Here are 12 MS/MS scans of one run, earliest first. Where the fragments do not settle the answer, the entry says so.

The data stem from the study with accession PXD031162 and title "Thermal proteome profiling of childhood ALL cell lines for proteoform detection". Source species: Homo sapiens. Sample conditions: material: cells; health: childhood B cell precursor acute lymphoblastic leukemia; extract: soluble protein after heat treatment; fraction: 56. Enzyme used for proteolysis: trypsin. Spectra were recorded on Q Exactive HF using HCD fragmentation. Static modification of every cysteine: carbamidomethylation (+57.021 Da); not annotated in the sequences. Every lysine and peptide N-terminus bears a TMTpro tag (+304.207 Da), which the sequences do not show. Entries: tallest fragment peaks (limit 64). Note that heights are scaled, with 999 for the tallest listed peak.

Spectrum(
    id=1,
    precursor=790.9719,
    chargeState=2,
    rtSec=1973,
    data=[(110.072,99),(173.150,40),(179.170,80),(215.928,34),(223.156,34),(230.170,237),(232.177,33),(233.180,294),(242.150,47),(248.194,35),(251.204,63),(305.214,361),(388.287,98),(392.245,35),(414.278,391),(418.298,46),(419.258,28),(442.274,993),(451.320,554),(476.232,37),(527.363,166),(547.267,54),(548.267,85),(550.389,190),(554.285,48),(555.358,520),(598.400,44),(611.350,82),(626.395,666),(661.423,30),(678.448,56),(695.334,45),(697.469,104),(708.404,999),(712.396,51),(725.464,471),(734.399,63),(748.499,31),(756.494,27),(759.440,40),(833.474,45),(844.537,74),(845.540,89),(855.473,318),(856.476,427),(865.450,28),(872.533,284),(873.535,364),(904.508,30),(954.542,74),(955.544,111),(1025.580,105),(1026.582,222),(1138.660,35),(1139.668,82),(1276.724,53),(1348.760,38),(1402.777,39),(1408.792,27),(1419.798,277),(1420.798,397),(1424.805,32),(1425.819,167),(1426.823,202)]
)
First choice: HIAVFPCK picked at isotope +1, probability 99%
Chemical formula: C61[13C]14H120N14[15N]4O16S
Calculated monoisotopic mass: 1578.9201 Da
Cleavages seen: 7 of 7
Order not shown by the fragments: none
Ion assignments: 110.072 imm H; 305.214 tag ion; 414.278 a1+; 442.274 b1+; 451.320 y1+; 527.363 a2+; 555.358 b2+; 598.400 a3+; 611.350 y2+; 626.395 b3+; 697.469 a4+; 708.404 y3+; 725.464 b4+; 844.537 a5+; 845.540 a5+ isotope; 855.473 y4+; 856.476 y4+ isotope; 872.533 b5+; 873.535 b5+ isotope; 954.542 y5+; 955.544 y5+ isotope; 1025.580 y6+; 1026.582 y6+ isotope; 1138.660 y7+; 1139.668 y7+ isotope

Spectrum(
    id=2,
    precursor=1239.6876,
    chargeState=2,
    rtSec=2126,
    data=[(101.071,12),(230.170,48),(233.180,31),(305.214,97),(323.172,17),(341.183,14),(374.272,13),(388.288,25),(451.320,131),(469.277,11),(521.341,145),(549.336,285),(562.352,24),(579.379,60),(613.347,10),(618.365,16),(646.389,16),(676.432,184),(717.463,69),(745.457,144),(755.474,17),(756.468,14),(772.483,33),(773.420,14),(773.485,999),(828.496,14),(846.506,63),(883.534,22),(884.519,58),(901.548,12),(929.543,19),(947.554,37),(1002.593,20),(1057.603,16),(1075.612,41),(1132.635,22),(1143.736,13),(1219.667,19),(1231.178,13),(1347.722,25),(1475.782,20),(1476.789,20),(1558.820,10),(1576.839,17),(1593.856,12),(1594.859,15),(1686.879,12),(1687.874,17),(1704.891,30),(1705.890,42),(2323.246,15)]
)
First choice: PFPVTTQGSQQTQPPQK picked at isotope +1, probability 99%
Chemical formula: C98[13C]14H179N25[15N]4O33
Calculated monoisotopic mass: 2476.3571 Da
Cleavages seen: 15 of 16
Order not shown by the fragments: P1-F2
Ion assignments: 101.071 imm Q; 305.214 tag ion; 323.172 internal-QPP; 374.272 a1+; 451.320 y1+; 521.341 a2+; 549.336 b2+; 562.352 y2-NH3+; 579.379 y2+; 646.389 b3+; 676.432 y3+; 717.463 a4+; 745.457 b4+; 755.474 y4-H2O+; 773.485 y4+; 828.496 b5-H2O+; 846.506 b5+; 884.519 y5-NH3+; 901.548 y5+; 929.543 b6-H2O+; 947.554 b6+; 1002.593 y6+; 1057.603 b7-H2O+; 1075.612 b7+; 1132.635 b8+; 1219.667 b9+; 1347.722 b10+; 1475.782 b11+; 1476.789 b11+ isotope; 1558.820 b12-H2O+; 1576.839 b12+; 1686.879 b13-H2O+; 1687.874 b13-NH3+; 1704.891 b13+; 1705.890 b13+ isotope

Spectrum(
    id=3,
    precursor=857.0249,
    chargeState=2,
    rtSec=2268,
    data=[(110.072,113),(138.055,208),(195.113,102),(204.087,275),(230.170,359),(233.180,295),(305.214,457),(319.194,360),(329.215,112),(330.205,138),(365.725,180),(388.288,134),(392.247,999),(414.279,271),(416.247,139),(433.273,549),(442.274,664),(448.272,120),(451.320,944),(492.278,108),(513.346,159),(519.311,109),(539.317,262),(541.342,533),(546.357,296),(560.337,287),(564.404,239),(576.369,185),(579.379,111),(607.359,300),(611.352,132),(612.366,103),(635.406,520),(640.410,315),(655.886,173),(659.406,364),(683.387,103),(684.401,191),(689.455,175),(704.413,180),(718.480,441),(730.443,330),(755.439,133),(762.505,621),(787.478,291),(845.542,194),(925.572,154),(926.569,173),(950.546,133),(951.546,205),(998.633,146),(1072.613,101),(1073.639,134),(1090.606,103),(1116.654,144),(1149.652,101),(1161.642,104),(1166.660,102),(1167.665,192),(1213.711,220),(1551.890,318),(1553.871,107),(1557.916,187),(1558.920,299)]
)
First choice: HVVFYPTLK picked at isotope +1, probability 99%
Chemical formula: C71[13C]14H132N14[15N]4O18
Calculated monoisotopic mass: 1711.0318 Da
Cleavages seen: 7 of 8
Order not shown by the fragments: P6-T7
Ion assignments: 110.072 imm H; 305.214 tag ion; 414.279 a1+; 442.274 b1+; 451.320 y1+; 513.346 a2+; 541.342 b2+; 564.404 y2+; 640.410 b3+; 762.505 y4+; 787.478 b4+; 925.572 y5+; 926.569 y5+ isotope; 950.546 b5+; 951.546 b5+ isotope

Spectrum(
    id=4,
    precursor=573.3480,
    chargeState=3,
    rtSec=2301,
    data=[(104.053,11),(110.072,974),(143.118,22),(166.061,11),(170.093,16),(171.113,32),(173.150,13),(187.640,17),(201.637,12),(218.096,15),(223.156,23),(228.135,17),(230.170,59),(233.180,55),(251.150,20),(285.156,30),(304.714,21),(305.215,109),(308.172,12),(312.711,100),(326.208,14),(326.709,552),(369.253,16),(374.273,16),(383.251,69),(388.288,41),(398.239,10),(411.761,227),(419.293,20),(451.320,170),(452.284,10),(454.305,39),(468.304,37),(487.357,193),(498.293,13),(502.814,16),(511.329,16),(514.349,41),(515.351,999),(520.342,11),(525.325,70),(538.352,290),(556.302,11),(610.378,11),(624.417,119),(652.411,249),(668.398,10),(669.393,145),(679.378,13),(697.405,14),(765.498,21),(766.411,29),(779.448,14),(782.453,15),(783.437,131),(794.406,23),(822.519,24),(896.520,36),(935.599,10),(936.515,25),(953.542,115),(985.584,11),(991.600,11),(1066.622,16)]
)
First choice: PLHIGLNMSK, probability 99%
Chemical formula: C65[13C]14H134N16[15N]4O19S
Calculated monoisotopic mass: 1717.0206 Da
Cleavages seen: 8 of 9
Order not shown by the fragments: P1-L2
Ion assignments: 104.053 imm M; 110.072 imm H; 143.118 internal-IG-CO; 171.113 internal-IG; 223.156 internal-LH-CO; 228.135 internal-LN; 251.150 internal-LH; 285.156 internal-GLN; 305.215 tag ion; 308.172 internal-HIG; 326.709 b3++; 374.273 a1+; 383.251 b4++; 398.239 internal-IGLN; 411.761 b5++; 451.320 y1+; 468.304 b6++; 487.357 a2+; 515.351 b2+; 520.342 y2-H2O+; 525.325 b7++; 538.352 y2+; 624.417 a3+; 652.411 b3+; 669.393 y3+; 765.498 b4+; 766.411 y4-NH3+; 783.437 y4+; 822.519 b5+; 896.520 y5+; 935.599 b6+; 936.515 y6-NH3+; 953.542 y6+; 1066.622 y7+

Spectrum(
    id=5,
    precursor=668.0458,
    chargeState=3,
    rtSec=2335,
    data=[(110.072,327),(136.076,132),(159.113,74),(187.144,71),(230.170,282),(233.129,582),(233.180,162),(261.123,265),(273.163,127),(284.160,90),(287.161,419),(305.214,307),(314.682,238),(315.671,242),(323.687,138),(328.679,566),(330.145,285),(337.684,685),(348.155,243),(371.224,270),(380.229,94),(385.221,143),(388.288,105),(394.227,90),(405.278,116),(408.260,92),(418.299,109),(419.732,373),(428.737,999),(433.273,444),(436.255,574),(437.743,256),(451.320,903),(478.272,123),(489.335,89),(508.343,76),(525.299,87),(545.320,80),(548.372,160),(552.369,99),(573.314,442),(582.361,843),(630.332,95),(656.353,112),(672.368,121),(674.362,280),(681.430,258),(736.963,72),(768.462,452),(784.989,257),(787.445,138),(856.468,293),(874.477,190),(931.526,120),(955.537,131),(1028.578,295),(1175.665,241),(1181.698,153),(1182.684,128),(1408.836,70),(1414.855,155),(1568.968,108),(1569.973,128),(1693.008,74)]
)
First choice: MHTISVPYSVMK picked at isotope +1, probability 99%
Chemical formula: C78[13C]14H151N17[15N]4O23S2
Calculated monoisotopic mass: 2000.1084 Da
Cleavages seen: 11 of 11
Order not shown by the fragments: none
Ion assignments: 110.072 imm H; 136.076 imm Y; 233.129 internal-PY-CO; 261.123 internal-PY; 284.160 internal-SVP; 287.161 b2++; 305.214 tag ion; 328.679 b3-H2O++; 330.145 internal-PYS-H2O; 337.684 b3++; 348.155 internal-PYS; 385.221 b4-H2O++; 394.227 b4++; 408.260 a1+; 428.737 b5-H2O++; 436.255 b1+; 437.743 b5++; 451.320 y1+; 478.272 b6-H2O++; 545.320 a2+; 573.314 b2+; 582.361 y2+; 656.353 b3-H2O+; 674.362 b3+; 681.430 y3+; 768.462 y4+; 787.445 b4+; 856.468 b5-H2O+; 874.477 b5+; 931.526 y5+; 955.537 b6-H2O+; 1028.578 y6+

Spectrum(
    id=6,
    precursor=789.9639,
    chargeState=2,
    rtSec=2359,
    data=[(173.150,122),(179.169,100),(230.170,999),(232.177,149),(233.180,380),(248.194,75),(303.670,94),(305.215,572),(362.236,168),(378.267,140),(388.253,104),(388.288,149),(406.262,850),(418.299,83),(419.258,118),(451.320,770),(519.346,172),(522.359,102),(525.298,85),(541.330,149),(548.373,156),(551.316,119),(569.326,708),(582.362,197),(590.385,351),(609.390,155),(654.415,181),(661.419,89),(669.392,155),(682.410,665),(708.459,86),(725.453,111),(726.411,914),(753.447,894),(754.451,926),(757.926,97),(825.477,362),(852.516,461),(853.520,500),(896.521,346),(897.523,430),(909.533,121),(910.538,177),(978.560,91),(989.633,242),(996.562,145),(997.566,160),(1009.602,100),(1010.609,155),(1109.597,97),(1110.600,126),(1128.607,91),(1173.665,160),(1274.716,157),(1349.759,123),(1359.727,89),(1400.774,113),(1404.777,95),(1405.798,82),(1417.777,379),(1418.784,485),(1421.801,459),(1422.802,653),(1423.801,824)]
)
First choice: TYLAVGSMK picked at isotope +1, probability 99%
Chemical formula: C59[13C]14H122N12[15N]4O19S
Calculated monoisotopic mass: 1576.9144 Da
Cleavages seen: 8 of 8
Order not shown by the fragments: none
Ion assignments: 305.215 tag ion; 378.267 a1+; 406.262 b1+; 451.320 y1+; 541.330 a2+; 551.316 b2-H2O+; 569.326 b2+; 582.362 y2+; 654.415 a3+; 669.392 y3+; 682.410 b3+; 725.453 a4+; 726.411 y4+; 753.447 b4+; 754.451 b4+ isotope; 825.477 y5+; 852.516 b5+; 853.520 b5+ isotope; 896.521 y6+; 897.523 y6+ isotope; 909.533 b6+; 910.538 b6+ isotope; 978.560 b7-H2O+; 996.562 b7+; 997.566 b7+ isotope; 1009.602 y7+; 1010.609 y7+ isotope; 1109.597 b8-H2O+; 1110.600 b8-H2O+ isotope

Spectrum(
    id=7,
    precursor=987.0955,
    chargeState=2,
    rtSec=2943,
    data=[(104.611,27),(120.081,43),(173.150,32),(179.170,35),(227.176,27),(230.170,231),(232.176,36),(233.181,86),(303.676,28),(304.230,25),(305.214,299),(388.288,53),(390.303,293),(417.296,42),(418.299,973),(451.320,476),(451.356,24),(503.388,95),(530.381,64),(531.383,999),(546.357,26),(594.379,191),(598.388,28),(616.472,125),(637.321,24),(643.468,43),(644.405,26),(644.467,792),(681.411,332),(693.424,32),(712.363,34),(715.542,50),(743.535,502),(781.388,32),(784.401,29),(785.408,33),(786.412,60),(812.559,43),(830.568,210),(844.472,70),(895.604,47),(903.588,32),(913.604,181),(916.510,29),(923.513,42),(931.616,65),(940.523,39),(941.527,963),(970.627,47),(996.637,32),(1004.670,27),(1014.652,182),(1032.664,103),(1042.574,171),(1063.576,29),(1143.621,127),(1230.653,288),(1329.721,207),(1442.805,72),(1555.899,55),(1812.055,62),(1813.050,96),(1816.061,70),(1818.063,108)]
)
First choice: LLIVSTTPYSE(+14.02)K, probability 90%
Chemical formula: C79[13C]14H155N15[15N]4O26
Calculated monoisotopic mass: 1972.1742 Da
Cleavages seen: 11 of 11
Order not shown by the fragments: none
Ion assignments: 227.176 internal-LI; 305.214 tag ion; 390.303 a1+; 418.299 b1+; 451.320 y1+; 503.388 a2+; 531.383 b2+; 594.379 y2+; 616.472 a3+; 644.467 b3+; 681.411 y3+; 715.542 a4+; 743.535 b4+; 812.559 b5-H2O+; 830.568 b5+; 844.472 y4+; 913.604 b6-H2O+; 923.513 y5-H2O+; 931.616 b6+; 941.527 y5+; 1004.670 a7+; 1014.652 b7-H2O+; 1032.664 b7+; 1042.574 y6+; 1143.621 y7+; 1230.653 y8+; 1329.721 y9+; 1442.805 y10+; 1555.899 y11+

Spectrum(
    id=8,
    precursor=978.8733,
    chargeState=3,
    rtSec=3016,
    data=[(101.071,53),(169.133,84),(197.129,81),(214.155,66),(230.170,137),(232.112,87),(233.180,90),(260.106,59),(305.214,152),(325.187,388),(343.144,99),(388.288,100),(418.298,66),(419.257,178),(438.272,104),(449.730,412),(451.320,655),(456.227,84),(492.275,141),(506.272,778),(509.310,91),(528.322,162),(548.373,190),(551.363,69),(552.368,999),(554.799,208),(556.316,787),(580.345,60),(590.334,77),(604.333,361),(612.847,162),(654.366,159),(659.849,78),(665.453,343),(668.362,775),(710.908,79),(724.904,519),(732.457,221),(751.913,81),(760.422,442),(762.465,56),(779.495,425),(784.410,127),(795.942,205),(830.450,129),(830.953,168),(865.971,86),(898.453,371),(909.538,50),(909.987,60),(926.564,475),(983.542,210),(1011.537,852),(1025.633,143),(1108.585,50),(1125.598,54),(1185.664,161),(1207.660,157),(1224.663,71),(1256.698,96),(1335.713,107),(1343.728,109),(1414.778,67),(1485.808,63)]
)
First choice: NHPMNLPVQLAASACVFNLTK picked at isotope +1, probability 99%
Chemical formula: C118[13C]14H215N31[15N]4O35S2
Calculated monoisotopic mass: 2932.5912 Da
Cleavages seen: 19 of 20
Order not shown by the fragments: P3-M4
Ion assignments: 101.071 imm Q; 169.133 internal-PV-CO; 197.129 internal-PV; 232.112 internal-CV-CO; 260.106 internal-CV; 305.214 tag ion; 325.187 internal-NLP; 343.144 internal-PMN; 419.257 b1+; 438.272 internal-LPVQ; 449.730 b5++; 451.320 y1+; 456.227 internal-PMNL; 506.272 b6++; 509.310 internal-PVQLA; 528.322 a2+; 552.368 y2+; 554.799 b7++; 556.316 b2+; 580.345 internal-PVQLAA; 604.333 b8++; 659.849 b9-NH3++; 665.453 y3+; 668.362 b9++; 724.904 b10++; 751.913 b11-NH3++; 760.422 b11++; 762.465 y4-NH3+; 779.495 y4+; 784.410 b4+; 795.942 b12++; 830.450 b13-H2O++; 830.953 b13-H2O++ isotope; 865.971 b14-H2O++; 898.453 b5+; 909.538 y5-NH3+; 926.564 y5+; 983.542 a6+; 1011.537 b6+; 1025.633 y6+; 1108.585 b7+; 1185.664 y7+; 1207.660 b8+; 1256.698 y8+; 1335.713 b9+; 1343.728 y9+; 1414.778 y10+; 1485.808 y11+

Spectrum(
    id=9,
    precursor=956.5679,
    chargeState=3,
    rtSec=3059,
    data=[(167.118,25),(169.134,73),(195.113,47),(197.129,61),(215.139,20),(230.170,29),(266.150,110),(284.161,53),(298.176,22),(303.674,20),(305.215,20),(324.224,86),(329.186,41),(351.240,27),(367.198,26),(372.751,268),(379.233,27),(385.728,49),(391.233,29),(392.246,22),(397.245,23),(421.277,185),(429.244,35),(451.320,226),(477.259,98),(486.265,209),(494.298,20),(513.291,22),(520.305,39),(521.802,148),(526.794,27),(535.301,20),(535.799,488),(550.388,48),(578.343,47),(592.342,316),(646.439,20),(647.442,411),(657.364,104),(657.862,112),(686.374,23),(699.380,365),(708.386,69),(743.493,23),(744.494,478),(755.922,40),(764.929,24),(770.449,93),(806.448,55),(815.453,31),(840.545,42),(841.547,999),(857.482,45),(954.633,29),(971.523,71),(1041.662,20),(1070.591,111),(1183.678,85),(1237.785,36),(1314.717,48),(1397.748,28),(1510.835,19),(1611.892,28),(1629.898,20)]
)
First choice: SQHLSNVLMTLTPVSLPPPVK picked at isotope +1, probability 99%
Chemical formula: C118[13C]14H222N28[15N]4O35S
Calculated monoisotopic mass: 2865.6647 Da
Cleavages seen: 19 of 20
Order not shown by the fragments: P13-V14
Ion assignments: 167.118 internal-PP-CO; 169.134 internal-PV-CO; 195.113 internal-PP; 197.129 internal-PV; 215.139 internal-TL; 266.150 internal-PVS-H2O; 284.161 internal-PVS; 298.176 internal-TPV; 305.215 tag ion; 324.224 y3++; 329.186 b3++; 372.751 y4++; 385.728 b4++; 391.233 internal-PPPV; 392.246 b1+; 397.245 internal-PVSL; 421.277 y5++; 429.244 b5++; 451.320 y1+; 477.259 b6-H2O++; 486.265 b6++; 494.298 internal-PVSLP; 520.305 b2+; 526.794 b7-H2O++; 535.799 b7++; 550.388 y2+; 592.342 b8++; 647.442 y3+; 657.364 b3+; 657.862 b9++; 699.380 b10-H2O++; 708.386 b10++; 744.494 y4+; 755.922 b11-H2O++; 764.929 b11++; 770.449 b4+; 806.448 b12-H2O++; 815.453 b12++; 841.547 y5+; 857.482 b5+; 954.633 y6+; 971.523 b6+; 1041.662 y7+; 1070.591 b7+; 1183.678 b8+; 1237.785 y9+; 1314.717 b9+; 1397.748 b10-H2O+; 1510.835 b11-H2O+; 1611.892 b12-H2O+; 1629.898 b12+

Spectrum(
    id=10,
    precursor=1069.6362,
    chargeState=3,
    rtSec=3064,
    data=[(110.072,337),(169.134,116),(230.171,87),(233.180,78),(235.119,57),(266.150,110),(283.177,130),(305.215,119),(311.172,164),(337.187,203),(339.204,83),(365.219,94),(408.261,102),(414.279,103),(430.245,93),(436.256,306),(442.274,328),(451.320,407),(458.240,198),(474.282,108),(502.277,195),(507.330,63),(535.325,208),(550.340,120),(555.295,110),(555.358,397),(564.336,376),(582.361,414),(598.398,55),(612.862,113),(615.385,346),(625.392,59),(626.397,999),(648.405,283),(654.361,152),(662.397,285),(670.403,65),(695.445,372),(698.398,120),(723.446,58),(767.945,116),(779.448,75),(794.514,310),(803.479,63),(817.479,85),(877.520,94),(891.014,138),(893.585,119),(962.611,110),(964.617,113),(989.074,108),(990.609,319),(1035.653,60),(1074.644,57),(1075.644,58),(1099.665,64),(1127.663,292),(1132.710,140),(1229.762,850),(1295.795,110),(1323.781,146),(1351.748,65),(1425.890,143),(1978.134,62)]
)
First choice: HLAPPGLHPVPGGVFPVPPAAVVLMK picked at isotope +1, probability 99%
Chemical formula: C141[13C]14H247N33[15N]4O33S
Calculated monoisotopic mass: 3204.8859 Da
Cleavages seen: 21 of 25
Order not shown by the fragments: P5-G6, P11-G13, P16-V17
Ion assignments: 110.072 imm H; 235.119 internal-HP; 266.150 internal-APP; 305.215 tag ion; 311.172 internal-VPGG; 337.187 internal-PPAA; 339.204 internal-PAAV; 365.219 internal-PPGL; 414.279 a1+; 436.256 internal-PPAAV; 442.274 b1+; 451.320 y1+; 458.240 internal-PGGVF; 502.277 internal-PPGLH; 535.325 internal-PPAAVV; 555.295 internal-PGGVFP; 555.358 b2+; 564.336 b8++; 582.361 y2+; 598.398 a3+; 612.862 b9++; 615.385 y9++; 626.397 b3+; 662.397 b10++; 695.445 y3+; 723.446 b4+; 767.945 b13++; 794.514 y4+; 817.479 b14++; 877.520 b6+; 891.014 b15++; 893.585 y5+; 962.611 a7+; 964.617 y6+; 989.074 b17++; 990.609 b7+; 1035.653 y7+; 1099.665 a8+; 1127.663 b8+; 1132.710 y8+; 1229.762 y9+; 1295.795 a10+; 1323.781 b10+; 1425.890 y11+

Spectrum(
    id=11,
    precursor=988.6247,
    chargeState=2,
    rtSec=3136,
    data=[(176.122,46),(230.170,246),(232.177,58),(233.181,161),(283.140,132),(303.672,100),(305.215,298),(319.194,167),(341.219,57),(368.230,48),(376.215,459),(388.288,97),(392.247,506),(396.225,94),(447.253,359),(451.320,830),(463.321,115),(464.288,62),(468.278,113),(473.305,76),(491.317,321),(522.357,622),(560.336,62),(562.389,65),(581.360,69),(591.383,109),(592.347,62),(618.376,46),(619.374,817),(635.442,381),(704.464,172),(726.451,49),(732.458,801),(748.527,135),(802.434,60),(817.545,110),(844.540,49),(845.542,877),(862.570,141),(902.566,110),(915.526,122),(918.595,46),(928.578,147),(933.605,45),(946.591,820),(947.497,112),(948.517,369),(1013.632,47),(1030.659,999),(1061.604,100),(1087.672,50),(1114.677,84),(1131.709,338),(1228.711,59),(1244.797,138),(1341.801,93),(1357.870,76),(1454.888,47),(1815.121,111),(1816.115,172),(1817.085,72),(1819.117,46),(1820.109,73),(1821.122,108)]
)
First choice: SVQLLTPANLLAK, probability 99%
Chemical formula: C78[13C]14H160N18[15N]4O24
Calculated monoisotopic mass: 1975.2327 Da
Cleavages seen: 12 of 12
Order not shown by the fragments: none
Ion assignments: 283.140 internal-PAN; 305.215 tag ion; 341.219 internal-VQL; 392.247 b1+; 396.225 internal-PANL; 451.320 y1+; 463.321 a2+; 473.305 b2-H2O+; 491.317 b2+; 522.357 y2+; 591.383 a3+; 619.374 b3+; 635.442 y3+; 704.464 a4+; 732.458 b4+; 748.527 y4+; 817.545 a5+; 845.542 b5+; 862.570 y5+; 918.595 a6+; 928.578 b6-H2O+; 933.605 y6+; 946.591 b6+; 1013.632 y7-NH3+; 1030.659 y7+; 1114.677 b8+; 1131.709 y8+; 1244.797 y9+; 1341.801 b10+; 1357.870 y10+; 1454.888 b11+

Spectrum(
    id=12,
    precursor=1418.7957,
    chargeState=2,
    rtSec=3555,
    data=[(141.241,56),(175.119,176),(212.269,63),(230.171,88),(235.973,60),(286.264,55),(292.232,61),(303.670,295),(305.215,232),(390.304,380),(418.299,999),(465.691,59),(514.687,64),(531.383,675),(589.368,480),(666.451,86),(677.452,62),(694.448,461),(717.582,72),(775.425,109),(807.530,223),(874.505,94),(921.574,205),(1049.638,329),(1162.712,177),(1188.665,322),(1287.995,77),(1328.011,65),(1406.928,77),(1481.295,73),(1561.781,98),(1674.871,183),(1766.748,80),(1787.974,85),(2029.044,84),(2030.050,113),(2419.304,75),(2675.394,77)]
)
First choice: IIYLNQLLQEDSLNVADLTSLR picked at isotope +1, probability 80%; or IIYLNQLLQ(+0.98)EDSLNVADLTSLR, probability 20%
Either deamidation, or the instrument picked a heavier isotope.
Ion assignments under the best match: 175.119 y1+; 305.215 tag ion; 390.304 a1+; 418.299 b1+; 531.383 b2+; 589.368 y5+; 666.451 a3+; 694.448 b3+; 775.425 y7+; 807.530 b4+; 874.505 y8+; 921.574 b5+; 1049.638 b6+; 1162.712 b7+; 1188.665 y11+; 2029.044 y18+; 2030.050 y18+ isotope